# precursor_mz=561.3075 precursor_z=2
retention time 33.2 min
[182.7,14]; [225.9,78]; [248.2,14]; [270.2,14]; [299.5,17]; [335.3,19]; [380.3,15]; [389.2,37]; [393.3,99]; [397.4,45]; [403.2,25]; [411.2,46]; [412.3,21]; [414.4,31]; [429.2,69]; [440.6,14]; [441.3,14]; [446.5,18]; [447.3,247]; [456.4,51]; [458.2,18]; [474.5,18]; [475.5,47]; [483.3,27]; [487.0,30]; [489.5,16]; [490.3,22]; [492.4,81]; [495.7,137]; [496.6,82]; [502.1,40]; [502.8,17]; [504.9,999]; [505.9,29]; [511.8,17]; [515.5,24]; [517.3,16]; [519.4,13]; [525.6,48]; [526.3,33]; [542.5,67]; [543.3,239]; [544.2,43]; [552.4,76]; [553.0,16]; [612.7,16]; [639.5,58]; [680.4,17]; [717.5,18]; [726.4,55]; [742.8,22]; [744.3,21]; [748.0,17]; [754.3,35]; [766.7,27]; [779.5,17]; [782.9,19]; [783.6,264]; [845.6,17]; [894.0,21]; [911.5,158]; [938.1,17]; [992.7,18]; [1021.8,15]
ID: IPQGSFVAFR
Confidence: high, 99%
Other candidates: n/a
Modified residues: none
Molecular formula: C53H80N14O13
Bond coverage: 7 of 9
Protein: Kynurenine formamidase (kynB_2, A0A136WCL2)
Protein positions: 125-134
Observed mass: 1120.600 Da
Matched peaks:
mz,ion
393.3,y3+
492.4,y4+
639.5,y5+
726.4,y6+
783.6,y7+
911.5,y8+
456.4,y8++
504.9,y9++
483.3,b5+
475.5,y4-NH3+
447.3,y8-H2O++
552.4,p-H2O++

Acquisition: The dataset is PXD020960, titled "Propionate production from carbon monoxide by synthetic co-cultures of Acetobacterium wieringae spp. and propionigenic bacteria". Species in the dataset: Acetobacterium wieringae and Anaerotignum neopropionicum DSM 3847. Sample details: strain: Acetobacterium wieringae strain JM + Anaerotignum neopropionicum DSM 3847; material: cell pellet; treatment: carbon monoxide with 20 mM acetate; medium: basal medium with 1 mM formate, 0.1 g/L yeast extract, 20 mM acetate, CO/N2/CO2 (50:30:20) headspace; time: day 15; extract: SDS lysate, in-gel trypsin digest; fraction: gel slice 3. Peptides were generated by digestion with trypsin. The peptide ions were fragmented by CID; the mass spectrometer was LTQ Orbitrap. Fragment tolerance: 0.5 m/z.